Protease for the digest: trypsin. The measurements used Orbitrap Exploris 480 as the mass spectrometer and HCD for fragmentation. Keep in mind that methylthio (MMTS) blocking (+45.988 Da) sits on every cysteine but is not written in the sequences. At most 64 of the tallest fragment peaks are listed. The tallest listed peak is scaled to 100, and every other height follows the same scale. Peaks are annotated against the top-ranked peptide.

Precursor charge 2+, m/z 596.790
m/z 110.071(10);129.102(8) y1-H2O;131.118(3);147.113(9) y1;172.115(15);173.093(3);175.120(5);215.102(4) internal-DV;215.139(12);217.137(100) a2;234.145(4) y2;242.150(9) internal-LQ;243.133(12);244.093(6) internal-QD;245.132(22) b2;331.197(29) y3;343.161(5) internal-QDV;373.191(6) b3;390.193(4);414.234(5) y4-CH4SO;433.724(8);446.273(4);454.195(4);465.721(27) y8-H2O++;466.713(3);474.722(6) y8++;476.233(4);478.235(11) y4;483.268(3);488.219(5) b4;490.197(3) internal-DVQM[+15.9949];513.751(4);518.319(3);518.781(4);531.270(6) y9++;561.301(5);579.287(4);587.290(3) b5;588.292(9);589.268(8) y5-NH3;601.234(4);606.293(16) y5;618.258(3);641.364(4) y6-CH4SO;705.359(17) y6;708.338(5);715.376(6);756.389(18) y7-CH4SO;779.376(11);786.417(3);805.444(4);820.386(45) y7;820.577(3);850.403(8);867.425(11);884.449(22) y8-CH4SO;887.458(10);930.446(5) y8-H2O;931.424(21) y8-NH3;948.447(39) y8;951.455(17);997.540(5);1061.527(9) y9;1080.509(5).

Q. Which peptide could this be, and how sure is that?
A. MLQDVQM[+15.9949]PSK [high, 99%]